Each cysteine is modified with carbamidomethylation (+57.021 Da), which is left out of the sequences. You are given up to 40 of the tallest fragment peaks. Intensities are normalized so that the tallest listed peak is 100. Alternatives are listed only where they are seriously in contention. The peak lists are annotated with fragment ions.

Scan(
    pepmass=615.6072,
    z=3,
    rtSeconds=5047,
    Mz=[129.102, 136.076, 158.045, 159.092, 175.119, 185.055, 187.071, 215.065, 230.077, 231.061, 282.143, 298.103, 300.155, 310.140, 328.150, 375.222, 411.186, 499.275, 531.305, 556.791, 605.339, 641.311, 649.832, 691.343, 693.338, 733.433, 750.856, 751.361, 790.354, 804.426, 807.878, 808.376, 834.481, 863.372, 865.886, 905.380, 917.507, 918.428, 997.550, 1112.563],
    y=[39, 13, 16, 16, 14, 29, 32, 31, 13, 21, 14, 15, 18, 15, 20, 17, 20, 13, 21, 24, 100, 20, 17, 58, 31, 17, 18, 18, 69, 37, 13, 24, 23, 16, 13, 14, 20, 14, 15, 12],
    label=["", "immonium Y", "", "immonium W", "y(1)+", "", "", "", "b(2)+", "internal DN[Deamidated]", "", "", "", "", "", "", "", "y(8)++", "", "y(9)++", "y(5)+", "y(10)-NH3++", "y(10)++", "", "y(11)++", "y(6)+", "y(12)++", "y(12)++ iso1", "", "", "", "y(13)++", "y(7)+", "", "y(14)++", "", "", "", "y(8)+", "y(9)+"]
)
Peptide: NDN[Deamidated]DSWDYTKPYLGR
Chance of being right: 0.70
Lower-ranked matches: N[Deamidated]DNDSWDYTKPYLGR (confidence 0.30)
Localization is not certain.
Source protein: Heterogeneous nuclear ribonucleoprotein L-like (HNRNPLL, Q8WVV9)
Position in protein: 252-266
Taxon: Homo sapiens
Observed mass: 1843.800 Da

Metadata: Sampled organism(s): Homo sapiens. The sample: strain: K562; treatment: none (nuclear proteome); extract: nuclear extract, FASP digest; method: label-free, SAX fractionation; fraction: SAX pH 3. Protease for the digest: trypsin. Fragmentation by HCD.